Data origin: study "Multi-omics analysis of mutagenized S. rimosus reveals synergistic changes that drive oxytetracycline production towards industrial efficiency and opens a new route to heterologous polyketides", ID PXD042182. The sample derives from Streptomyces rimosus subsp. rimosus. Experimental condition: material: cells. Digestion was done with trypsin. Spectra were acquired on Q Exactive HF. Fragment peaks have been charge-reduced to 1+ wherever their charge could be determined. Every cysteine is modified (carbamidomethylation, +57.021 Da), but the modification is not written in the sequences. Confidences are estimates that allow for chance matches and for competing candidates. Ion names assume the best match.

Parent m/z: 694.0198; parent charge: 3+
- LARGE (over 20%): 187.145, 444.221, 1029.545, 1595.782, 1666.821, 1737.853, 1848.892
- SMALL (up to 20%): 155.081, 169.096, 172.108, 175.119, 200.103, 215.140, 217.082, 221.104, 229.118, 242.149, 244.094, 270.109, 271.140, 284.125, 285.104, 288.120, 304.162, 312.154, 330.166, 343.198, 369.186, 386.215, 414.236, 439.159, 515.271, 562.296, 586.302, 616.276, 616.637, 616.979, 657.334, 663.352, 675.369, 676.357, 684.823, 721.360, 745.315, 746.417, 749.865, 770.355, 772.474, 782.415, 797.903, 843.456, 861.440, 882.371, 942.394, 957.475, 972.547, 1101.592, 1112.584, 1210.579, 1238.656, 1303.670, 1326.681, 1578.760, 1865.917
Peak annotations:
175.119	y1
386.215	y3
586.302	y5
782.415	y7
1112.584	y10
1326.681	y12
721.360	y13²⁺
749.865	y14²⁺
1595.782	y15
1666.821	y16
1737.853	y17
1865.917	y18
215.140	b2
343.198	b3
414.236	b4
369.186	y3-NH3
1210.579	y11-NH3
1578.760	y15-NH3
1848.892	y18-NH3
187.145	a2
155.081	internal PG
169.096	internal AP
172.108	internal QA-CO
200.103	internal QA
242.149	internal IQ
270.109	internal PGD
271.140	internal QAA
Sequence: TIQAAPGDVN(+0.98)SSRPVAEPNR (almost certain)
Molecular formula: C86H142N28O32; Monoisotopic mass: 2079.0345 Da; Cleavages seen: 12 of 19; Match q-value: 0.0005; Taxon: Streptomyces rimosus; Measured neutral mass: 2079.038 Da; Residues whose order the peaks leave open: T1-I2, V9-N10, S11-R13, P14-V15, A16-E17, P18-N19